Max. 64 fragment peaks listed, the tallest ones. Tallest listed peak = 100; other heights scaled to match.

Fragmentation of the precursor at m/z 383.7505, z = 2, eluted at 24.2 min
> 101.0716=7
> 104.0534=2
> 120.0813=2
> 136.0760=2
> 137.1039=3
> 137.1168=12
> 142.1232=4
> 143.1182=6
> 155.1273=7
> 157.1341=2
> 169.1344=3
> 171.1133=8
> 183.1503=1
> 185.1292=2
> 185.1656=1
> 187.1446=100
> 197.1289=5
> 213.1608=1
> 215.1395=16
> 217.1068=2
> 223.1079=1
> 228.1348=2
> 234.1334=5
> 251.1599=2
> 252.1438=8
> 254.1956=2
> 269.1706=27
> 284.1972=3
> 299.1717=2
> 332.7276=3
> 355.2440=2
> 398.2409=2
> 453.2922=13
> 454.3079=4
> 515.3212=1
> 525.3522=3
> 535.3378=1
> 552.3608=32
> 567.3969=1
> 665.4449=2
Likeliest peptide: TIVAINK[Label:13C(6)15N(2)]
How sure: near certain, 99%
Other contenders: none in contention
Molecular formula: C28[13C]6H63N7[15N]2O10
Theoretical neutral mass: 765.4840 Da
Share of listed intensity explained: 84%
Bonds covered: 5 of 6
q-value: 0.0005
Protein match: Electron transfer flavoprotein subunit alpha, mitochondrial (ETFA, P13804)
Location: 295-301
Species: Homo sapiens
Observed mass: 765.486 Da
Peak labels:
137.12: y1-18
143.12: internal VA-28
155.13: y1
157.13: internal AI-28
171.11: internal VA
185.13: internal AI
185.17: internal IV-28
187.14: a2
197.13: b2-18
213.16: internal IV
215.14: b2
228.13: internal IN
251.16: y2-18
252.14: y2-17
269.17: y2
284.20: internal IVA
299.17: internal AIN
398.24: internal VAIN
453.29: y4
535.34: y5-17
552.36: y5
665.44: y6

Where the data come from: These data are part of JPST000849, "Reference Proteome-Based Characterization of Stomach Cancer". Sample: Homo sapiens. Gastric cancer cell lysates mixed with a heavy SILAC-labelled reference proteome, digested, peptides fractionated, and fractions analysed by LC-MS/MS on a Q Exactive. The sample: strain: MKN-74; material: cells; health: stomach cancer; fraction: fraction 7. Proteolytic enzyme: trypsin. Precursors were fragmented using HCD; instrument: Q Exactive.